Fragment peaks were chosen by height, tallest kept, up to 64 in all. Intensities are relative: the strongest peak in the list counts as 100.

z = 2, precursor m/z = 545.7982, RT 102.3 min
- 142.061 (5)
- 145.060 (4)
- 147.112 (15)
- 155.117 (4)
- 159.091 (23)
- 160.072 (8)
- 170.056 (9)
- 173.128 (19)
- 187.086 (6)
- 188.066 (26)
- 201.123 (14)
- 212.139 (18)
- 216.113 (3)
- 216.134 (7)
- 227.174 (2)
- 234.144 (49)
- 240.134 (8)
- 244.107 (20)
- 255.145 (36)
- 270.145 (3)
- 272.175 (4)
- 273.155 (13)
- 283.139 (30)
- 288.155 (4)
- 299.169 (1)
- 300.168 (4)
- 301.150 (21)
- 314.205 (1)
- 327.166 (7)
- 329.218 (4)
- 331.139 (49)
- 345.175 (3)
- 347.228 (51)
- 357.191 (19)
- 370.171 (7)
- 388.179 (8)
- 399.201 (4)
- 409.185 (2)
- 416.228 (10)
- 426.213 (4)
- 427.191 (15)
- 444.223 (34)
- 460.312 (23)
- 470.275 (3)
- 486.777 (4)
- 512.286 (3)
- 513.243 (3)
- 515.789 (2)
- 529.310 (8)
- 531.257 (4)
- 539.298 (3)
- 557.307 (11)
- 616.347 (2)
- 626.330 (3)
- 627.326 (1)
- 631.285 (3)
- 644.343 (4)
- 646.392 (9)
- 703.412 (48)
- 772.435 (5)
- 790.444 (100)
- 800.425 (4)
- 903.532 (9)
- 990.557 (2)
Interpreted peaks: 147.112 -> y1; 234.144 -> y2; 347.228 -> y3; 460.312 -> y4; 646.392 -> y5; 703.412 -> y6; 790.444 -> y7; 903.532 -> y8; 990.557 -> y9; 188.066 -> b2; 301.150 -> b3; 388.179 -> b4; 631.285 -> b6; 216.134 -> y2-H2O; 329.218 -> y3-H2O; 772.435 -> y7-H2O; 486.777 -> y9-H2O++; 170.056 -> b2-H2O; 283.139 -> b3-H2O; 370.171 -> b4-H2O; 427.191 -> b5-H2O; 160.072 -> a2; 273.155 -> a3; 145.060 -> internal SG; 173.128 -> internal SL-CO; 201.123 -> internal SL; 216.113 -> internal GW-CO; 227.174 -> internal IL; 244.107 -> internal GW; 270.145 -> internal SLS-H2O; 272.175 -> internal WI-CO; 288.155 -> internal SLS; 300.168 -> internal WI; 314.205 -> internal ILS; 331.139 -> internal SGW; 345.175 -> internal SLSG; 357.191 -> internal GWI; 444.223 -> internal LSGW; 470.275 -> internal GWIL; 159.091 -> W immonium
Likeliest peptide: (carb)-GSLSGWILSK
ID confidence: 90%
Lower-ranked matches: none
Modifications: carbamylation on the N-terminus | Molecular formula: C49H79N13O15 | Theoretical neutral mass: 1089.5819 Da | Mass error: -0.0 ppm | Cleavages seen: 9 of 9 | Observed mass: 1089.582 Da | Order not shown by the fragments: none

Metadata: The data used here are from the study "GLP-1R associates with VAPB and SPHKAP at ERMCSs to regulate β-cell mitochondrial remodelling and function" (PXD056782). The sample originates from Rattus norvegicus. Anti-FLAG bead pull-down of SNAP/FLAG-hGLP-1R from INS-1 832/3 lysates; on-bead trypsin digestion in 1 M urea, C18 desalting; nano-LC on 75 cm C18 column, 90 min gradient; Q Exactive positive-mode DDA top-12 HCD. enzyme=trypsin. Fragmentation: HCD; instrument: Q Exactive.